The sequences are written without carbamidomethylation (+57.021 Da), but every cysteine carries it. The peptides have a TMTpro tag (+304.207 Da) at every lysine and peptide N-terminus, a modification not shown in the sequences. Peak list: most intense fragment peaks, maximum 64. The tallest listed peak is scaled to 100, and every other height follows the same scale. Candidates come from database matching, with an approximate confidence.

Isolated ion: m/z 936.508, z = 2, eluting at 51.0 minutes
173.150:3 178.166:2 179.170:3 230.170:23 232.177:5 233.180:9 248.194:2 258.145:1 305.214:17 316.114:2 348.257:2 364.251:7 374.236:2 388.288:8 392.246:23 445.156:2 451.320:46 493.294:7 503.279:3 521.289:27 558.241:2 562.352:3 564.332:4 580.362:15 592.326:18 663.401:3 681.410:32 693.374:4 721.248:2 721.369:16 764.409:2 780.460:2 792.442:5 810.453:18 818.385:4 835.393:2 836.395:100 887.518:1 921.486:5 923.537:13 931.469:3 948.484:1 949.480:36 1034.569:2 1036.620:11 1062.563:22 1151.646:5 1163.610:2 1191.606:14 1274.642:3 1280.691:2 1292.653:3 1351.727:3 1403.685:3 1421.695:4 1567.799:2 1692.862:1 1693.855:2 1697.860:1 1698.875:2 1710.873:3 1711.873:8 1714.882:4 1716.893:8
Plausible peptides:
* SEAEDILETEK (99%)
Modifications: only the fixed ones; Molecular formula: C68[13C]14H136N14[15N]4O30; Share of listed intensity explained: 82%; Cleavages seen: 10 of 10; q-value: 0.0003; Species: Rattus norvegicus; Neutral mass: 1871.001 Da; Order not shown by the fragments: none
Explained peaks:
m/z 305.214: tag ion
m/z 316.114: internal AED
m/z 364.251: a1
m/z 392.246: b1
m/z 445.156: internal EAED
m/z 451.320: y1
m/z 493.294: a2
m/z 503.279: b2-H2O
m/z 521.289: b2
m/z 562.352: y2-H2O
m/z 564.332: a3
m/z 580.362: y2
m/z 592.326: b3
m/z 663.401: y3-H2O
m/z 681.410: y3
m/z 693.374: a4
m/z 721.369: b4
m/z 792.442: y4-H2O
m/z 810.453: y4
m/z 818.385: b5-H2O
m/z 836.395: b5
m/z 921.486: a6
m/z 923.537: y5
m/z 931.469: b6-H2O
m/z 949.480: b6
m/z 1034.569: a7
m/z 1036.620: y6
m/z 1062.563: b7
m/z 1151.646: y7
m/z 1163.610: a8
m/z 1191.606: b8
m/z 1274.642: b9-H2O
m/z 1280.691: y8
m/z 1292.653: b9
m/z 1351.727: y9
m/z 1403.685: b10-H2O
m/z 1421.695: b10

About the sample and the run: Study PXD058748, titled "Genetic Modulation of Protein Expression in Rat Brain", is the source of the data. Taxonomy: Rattus norvegicus. The sample: material: whole brain. Proteolytic enzyme: trypsin. The fragmentation method was HCD, and the measurements were made on Orbitrap Fusion.